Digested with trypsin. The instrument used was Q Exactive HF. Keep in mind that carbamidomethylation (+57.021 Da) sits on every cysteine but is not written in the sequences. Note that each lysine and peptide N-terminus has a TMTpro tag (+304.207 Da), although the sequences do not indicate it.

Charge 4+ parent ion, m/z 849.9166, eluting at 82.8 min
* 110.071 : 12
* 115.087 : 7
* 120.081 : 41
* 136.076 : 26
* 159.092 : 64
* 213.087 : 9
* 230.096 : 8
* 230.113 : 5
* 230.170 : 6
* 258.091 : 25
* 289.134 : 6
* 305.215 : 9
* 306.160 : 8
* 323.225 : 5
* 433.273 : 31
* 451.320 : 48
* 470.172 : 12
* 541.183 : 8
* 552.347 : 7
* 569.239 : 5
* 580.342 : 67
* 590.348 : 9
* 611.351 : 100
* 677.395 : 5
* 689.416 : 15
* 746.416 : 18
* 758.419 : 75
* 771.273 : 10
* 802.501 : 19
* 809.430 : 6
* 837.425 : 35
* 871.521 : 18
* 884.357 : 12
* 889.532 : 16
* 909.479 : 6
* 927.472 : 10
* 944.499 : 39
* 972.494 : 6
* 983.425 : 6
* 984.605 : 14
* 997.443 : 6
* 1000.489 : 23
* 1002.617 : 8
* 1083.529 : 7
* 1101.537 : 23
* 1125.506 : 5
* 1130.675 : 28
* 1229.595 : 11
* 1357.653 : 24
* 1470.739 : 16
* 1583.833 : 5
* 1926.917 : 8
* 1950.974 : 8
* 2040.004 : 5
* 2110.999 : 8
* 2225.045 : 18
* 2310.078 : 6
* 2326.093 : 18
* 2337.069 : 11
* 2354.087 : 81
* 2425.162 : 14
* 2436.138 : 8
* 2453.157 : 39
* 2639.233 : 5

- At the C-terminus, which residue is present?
  Lysine, written K.

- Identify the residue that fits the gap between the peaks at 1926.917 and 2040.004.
  Gap: 113.087 | Match: leucine or isoleucine (L/I) | Residue mass: 113.084

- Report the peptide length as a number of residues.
  21 amino acid residues.

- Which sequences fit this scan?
  QFPCYTQQILTEHCNEVWFCK
Est. probability: 0.99
Not ruled out: none

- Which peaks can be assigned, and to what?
  y2	611.351
b16	2354.087
y3	758.419
b2	580.342
W immonium	159.092
y1	451.320
F immonium	120.081
y4	944.499
b17	2453.157
b4	837.425
b1	433.273
Y immonium	136.076
internal PC	258.091
b8	1357.653
b6	1101.537
b5	1000.489
a16	2326.093
b15	2225.045
b9	1470.739
a17	2425.162
H immonium	110.071
b7	1229.595
b16-NH3	2337.069
y4-NH3	927.472
cleaved tag	305.215
b14	2110.999
b17-NH3	2436.138
b13	1950.974
internal PC-CO	230.096
internal EHCN	541.183
y12	1926.917
a2	552.347
b6-H2O	1083.529
a4	809.430
a5	972.494
b18	2639.233
b3	677.395
b10	1583.833
y13	2040.004
internal TQ	230.113